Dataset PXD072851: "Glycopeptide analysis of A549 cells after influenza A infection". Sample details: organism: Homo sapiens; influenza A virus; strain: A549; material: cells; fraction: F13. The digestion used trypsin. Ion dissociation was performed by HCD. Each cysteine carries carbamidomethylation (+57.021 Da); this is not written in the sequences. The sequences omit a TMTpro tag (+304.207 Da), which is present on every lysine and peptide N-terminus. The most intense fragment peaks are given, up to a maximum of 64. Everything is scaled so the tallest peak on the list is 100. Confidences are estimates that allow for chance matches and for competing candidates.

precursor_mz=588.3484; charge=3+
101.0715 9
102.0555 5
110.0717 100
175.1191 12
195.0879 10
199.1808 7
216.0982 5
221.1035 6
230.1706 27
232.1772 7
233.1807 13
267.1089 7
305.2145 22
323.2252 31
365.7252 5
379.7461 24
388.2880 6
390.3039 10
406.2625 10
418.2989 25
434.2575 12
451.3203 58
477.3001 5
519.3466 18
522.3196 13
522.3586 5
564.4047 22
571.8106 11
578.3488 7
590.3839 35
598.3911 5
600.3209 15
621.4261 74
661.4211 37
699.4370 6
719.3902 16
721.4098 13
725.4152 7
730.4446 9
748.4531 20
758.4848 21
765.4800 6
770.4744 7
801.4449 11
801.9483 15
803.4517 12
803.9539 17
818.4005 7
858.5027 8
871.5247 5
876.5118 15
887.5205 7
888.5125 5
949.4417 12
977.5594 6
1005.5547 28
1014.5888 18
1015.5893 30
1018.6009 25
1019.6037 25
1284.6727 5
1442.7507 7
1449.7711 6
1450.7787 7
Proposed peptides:
* ITAASQEHGLK (99%)
Modified residues: only the fixed ones
Formula: C65[13C]14H133N17[15N]4O23
Theoretical neutral mass: 1762.0234 Da
Precursor error: -0.0 ppm
Bond coverage: 10 of 10
Protein match: Large ribosomal subunit protein bL20m (MRPL20, Q9BYC9)
Position in protein: 72-82
Organism: Homo sapiens
Measured neutral mass: 1762.023 Da
Order not shown by the fragments: none
Fragment matches: imm(H) (110.0717) | y3 (621.4261) | y1 (451.3203) | b4 (661.4211) | b3 (590.3839) | y6 (1015.5893) | b7 (1005.5547) | b1 (418.2989) | y4^2 (379.7461) | y2 (564.4047) | whole tag (305.2145) | y4 (758.4848) | b5 (748.4531) | b2 (519.3466) | b9^2 (600.3209) | b6 (876.5118) | b8^2 (571.8106) | int. HG (195.0879) | a1 (390.3039) | b5-18 (730.4446) | imm(Q) (101.0715) | b6-18 (858.5027) | y5 (887.5205) | int. EH (267.1089) | a7 (977.5594) | int. SQ (216.0982) | imm(E) (102.0555)